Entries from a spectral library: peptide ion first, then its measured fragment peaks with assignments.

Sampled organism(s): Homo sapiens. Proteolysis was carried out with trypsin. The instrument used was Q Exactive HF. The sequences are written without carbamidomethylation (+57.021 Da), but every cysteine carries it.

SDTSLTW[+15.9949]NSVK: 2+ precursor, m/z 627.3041
143.118 (21%)
147.043 (34%)
147.113 (77%) [y1]
157.061 (58%)
169.134 (17%)
171.077 (29%)
171.113 (57%)
173.128 (20%)
175.070 (35%) [a2]
175.118 (29%)
189.087 (21%)
199.180 (19%)
202.081 (20%)
203.065 (100%) [b2]
228.132 (49%)
230.117 (27%)
235.143 (20%)
240.097 (15%)
250.115 (16%)
251.150 (17%)
257.124 (27%)
284.159 (16%)
286.102 (21%) [b3-18]
292.138 (35%)
293.149 (50%)
297.154 (16%)
304.114 (23%) [b3]
312.468 (16%)
315.165 (17%)
318.146 (16%)
333.212 (21%) [y3]
355.122 (32%)
401.171 (18%)
425.210 (21%)
447.254 (34%) [y4]
470.269 (16%)
536.255 (16%)
553.284 (17%)
554.263 (26%)
571.285 (49%)
592.323 (19%)
622.336 (17%)
639.341 (23%)
649.329 (55%) [y5]
656.366 (18%)
666.351 (29%)
667.331 (35%)
684.359 (78%)
685.378 (22%)
750.369 (99%) [y6]
751.382 (37%)
779.447 (20%)
780.429 (20%)
781.389 (16%)
791.377 (22%)
797.457 (46%)
798.449 (25%)
863.459 (51%) [y7]
894.472 (28%)
911.479 (26%)
950.495 (32%) [y8]
993.481 (19%)
1008.505 (17%)
1047.555 (21%)
Match confidence: 90%

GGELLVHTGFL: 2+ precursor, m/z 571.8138
141.102 (12%)
143.118 (16%)
147.113 (54%)
157.135 (14%)
159.092 (17%)
171.111 (17%)
175.118 (13%)
183.112 (15%)
185.129 (11%)
185.164 (38%)
187.072 (12%)
197.130 (39%)
199.181 (20%)
201.123 (100%)
209.091 (22%)
213.161 (22%)
215.139 (39%)
216.097 (13%) [a3]
226.119 (38%)
227.174 (13%)
228.133 (11%)
229.120 (27%)
235.144 (20%)
237.134 (36%)
239.114 (23%)
243.136 (24%)
244.091 (88%) [b3]
244.128 (23%)
245.077 (20%)
261.155 (93%)
263.140 (12%)
278.114 (13%)
279.172 (16%) [y2]
311.174 (11%)
312.154 (17%)
329.182 (14%) [a4]
350.217 (17%)
357.178 (22%) [b4]
357.251 (12%)
415.208 (11%)
424.214 (65%)
443.201 (15%)
523.289 (42%)
525.284 (15%)
556.287 (18%) [y5-18]
574.303 (42%) [y5]
575.293 (12%)
636.368 (18%)
637.374 (37%)
655.357 (18%) [y6-18]
673.367 (23%) [y6]
687.425 (13%)
769.271 (14%)
770.257 (17%)
786.455 (16%) [y7]
787.284 (16%)
788.281 (27%)
864.469 (11%) [b9]
873.487 (13%)
899.317 (12%)
899.519 (12%) [y8]
916.314 (11%)
917.327 (14%)
961.346 (13%)
Match confidence: 99%

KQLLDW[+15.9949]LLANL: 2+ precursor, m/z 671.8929
147.113 (12%)
157.135 (16%)
158.093 (13%)
159.091 (18%) [imm. W]
166.086 (13%)
169.062 (14%)
171.114 (14%)
175.088 (38%)
175.121 (40%)
183.113 (13%)
183.150 (26%)
185.130 (23%)
186.087 (40%)
187.107 (22%)
197.130 (14%)
197.166 (12%)
199.109 (13%)
199.181 (15%)
200.141 (22%)
201.123 (21%)
210.150 (56%)
211.108 (11%)
211.143 (24%)
212.090 (29%)
215.139 (11%)
227.174 (21%)
228.137 (19%) [y2-18]
228.163 (11%)
229.120 (54%) [y2-17]
242.151 (18%)
246.147 (39%) [y2]
254.150 (39%)
263.141 (11%)
299.172 (16%) [y3-18]
300.157 (24%) [y3-17]
316.165 (12%)
317.181 (11%) [y3]
318.108 (26%)
336.230 (14%)
337.212 (18%)
370.250 (13%) [b3]
431.193 (38%) [int(LDW[+15.9949])]
443.262 (12%)
483.331 (21%) [b4]
540.305 (11%)
544.277 (30%) [int(LLDW[+15.9949])]
581.291 (24%)
598.358 (33%) [b5]
610.366 (13%)
616.332 (19%)
653.400 (12%)
657.362 (14%)
658.376 (12%)
694.365 (14%)
765.419 (19%)
800.439 (78%) [b6]
885.527 (14%) [a7]
895.510 (11%) [b7-18]
896.459 (14%)
913.521 (100%) [b7]
997.530 (12%)
1026.594 (20%) [b8]
1097.651 (11%) [b9]
1212.686 (10%)
Match confidence: 90%